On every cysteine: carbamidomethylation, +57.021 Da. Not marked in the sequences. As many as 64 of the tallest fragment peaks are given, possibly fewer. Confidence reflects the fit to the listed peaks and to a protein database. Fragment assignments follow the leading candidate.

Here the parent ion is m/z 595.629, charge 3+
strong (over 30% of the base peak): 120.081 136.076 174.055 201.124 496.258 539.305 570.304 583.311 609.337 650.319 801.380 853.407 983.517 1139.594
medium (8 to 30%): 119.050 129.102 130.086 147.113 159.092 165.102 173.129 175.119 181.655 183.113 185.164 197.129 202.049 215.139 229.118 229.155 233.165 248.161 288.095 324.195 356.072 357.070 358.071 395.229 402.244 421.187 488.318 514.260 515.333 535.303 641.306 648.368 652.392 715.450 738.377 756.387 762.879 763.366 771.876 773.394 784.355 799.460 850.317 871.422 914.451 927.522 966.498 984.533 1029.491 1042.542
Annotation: y1+ (147.113), y2+ (248.161), y3+ (395.229), y5+ (583.311), y6+ (801.380), y8+ (1029.491), y12++ (771.876), b4+ (514.260), b6+ (756.387), b7+ (871.422), y1-H2O+ (129.102), y1-NH3+ (130.086), y6-NH3+ (784.355), y12-H2O++ (762.879), y12-NH3++ (763.366), b5-H2O+ (609.337), b6-H2O+ (738.377), b7-H2O+ (853.407), b8-H2O+ (966.498), a2+ (215.139), int(LD-CO) (201.124), int(LD) (229.118), Imm-F (120.081), Imm-W (159.092)
Hits: {"ELDRLEDIW[Dioxidation]STFTK": 0.90}
Modified residues: dioxidation on W9
Elemental formula: C79H121N19O28
Matched intensity: 46%
Bond coverage: 9 of 13
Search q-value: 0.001
Measured neutral mass: 1783.865 Da
Residues whose order the peaks leave open: E1-L2, D3-R4, L5-E6, S10-T11

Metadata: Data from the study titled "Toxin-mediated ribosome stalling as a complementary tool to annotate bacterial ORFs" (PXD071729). The sample derives from Mycobacterium tuberculosis H37Rv. The proteins had been digested by trypsin. The measurements were made on Orbitrap Eclipse.